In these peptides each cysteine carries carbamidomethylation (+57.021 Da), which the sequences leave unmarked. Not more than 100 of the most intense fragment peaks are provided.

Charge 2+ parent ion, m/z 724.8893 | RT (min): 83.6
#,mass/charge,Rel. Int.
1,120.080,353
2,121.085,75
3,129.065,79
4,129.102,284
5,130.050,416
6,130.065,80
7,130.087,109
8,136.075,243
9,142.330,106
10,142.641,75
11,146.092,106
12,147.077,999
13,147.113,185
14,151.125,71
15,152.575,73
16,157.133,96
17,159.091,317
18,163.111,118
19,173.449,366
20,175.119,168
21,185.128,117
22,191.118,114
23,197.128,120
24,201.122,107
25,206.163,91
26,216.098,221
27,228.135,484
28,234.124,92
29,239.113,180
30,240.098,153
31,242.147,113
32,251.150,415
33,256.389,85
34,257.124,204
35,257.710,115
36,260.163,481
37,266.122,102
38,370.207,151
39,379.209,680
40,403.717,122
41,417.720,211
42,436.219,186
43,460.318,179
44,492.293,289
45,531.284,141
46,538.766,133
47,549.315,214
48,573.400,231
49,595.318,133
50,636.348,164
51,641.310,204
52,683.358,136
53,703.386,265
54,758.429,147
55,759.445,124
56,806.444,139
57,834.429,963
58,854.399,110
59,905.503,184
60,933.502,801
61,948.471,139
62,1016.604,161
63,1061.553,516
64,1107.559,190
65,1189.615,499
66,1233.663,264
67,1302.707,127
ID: IHQIGPGMVQQIQ
Reliability: 99%
Modified residues: none | Mass error: +2.4 ppm | Bonds covered: 10 of 12 | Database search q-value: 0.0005 | Source protein: DnaJ homolog subfamily A member 1 (DNAJA1, P31689) | Protein positions: 162-174 | Observed mass: 1447.764 Da | Specificity: one end was not made by the enzyme | Residues the ladder does not order: I1-H2, P6-G7
Peaks accounted for:
147.077,y1
260.163,y2
251.150,b2
379.209,b3
492.293,b4
549.315,b5
703.386,b7
834.429,b8
417.720,b8++
933.502,b9
1061.553,b10
531.284,b10++
1189.615,b11
595.318,b11++
1302.707,b12
129.065,y1-H2O
130.050,y1-NH3
370.207,y3-H2O
905.503,a9
228.135,int. VQ
257.124,int. QQ
641.310,int. PGMVQQ

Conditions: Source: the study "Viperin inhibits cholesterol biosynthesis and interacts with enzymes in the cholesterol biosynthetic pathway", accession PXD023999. Biological source: Homo sapiens. Recorded for this sample: strain: HEK293T; material: cells; genotype: 3x-FLAG-viperin overexpression; treatment: anti-FLAG pull-down; extract: anti-FLAG immunoprecipitation. Enzyme: trypsin. Precursors were fragmented using HCD; instrument: Orbitrap Fusion.